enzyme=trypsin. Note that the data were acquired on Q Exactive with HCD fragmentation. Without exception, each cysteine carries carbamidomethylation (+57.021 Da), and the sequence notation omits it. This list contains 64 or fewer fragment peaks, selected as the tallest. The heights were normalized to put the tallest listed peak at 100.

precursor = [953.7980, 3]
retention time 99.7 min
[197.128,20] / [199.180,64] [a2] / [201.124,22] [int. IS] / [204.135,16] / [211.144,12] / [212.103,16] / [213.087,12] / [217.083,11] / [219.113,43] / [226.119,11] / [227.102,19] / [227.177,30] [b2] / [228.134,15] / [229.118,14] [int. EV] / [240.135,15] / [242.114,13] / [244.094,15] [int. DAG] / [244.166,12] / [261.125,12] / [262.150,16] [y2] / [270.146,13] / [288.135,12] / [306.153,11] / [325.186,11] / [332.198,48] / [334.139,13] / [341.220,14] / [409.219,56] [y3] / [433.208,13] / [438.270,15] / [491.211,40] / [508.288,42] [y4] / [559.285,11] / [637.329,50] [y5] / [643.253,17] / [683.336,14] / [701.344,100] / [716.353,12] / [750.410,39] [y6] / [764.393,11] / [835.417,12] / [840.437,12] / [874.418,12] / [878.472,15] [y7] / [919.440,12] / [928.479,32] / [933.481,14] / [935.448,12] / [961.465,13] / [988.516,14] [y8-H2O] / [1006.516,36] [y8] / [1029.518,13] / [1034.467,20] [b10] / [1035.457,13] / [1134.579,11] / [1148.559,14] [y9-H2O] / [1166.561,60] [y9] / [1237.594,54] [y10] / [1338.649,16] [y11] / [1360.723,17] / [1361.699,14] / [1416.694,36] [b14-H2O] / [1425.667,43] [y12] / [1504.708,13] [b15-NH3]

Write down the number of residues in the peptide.
Peptide length = 26 residues.

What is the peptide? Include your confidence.
LISDAGYQGEITSVSTACQQLEVFSR
Estimated probability: 0.99

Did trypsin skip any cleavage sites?
It has none.

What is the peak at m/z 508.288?
The ion y4 gives the peak at m/z 508.288; it corresponds to the last 4 residues (VFSR), charge 1+.

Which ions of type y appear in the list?
y2, y3, y4, y5, y6, y7, y8, y9, y10, y11 and y12.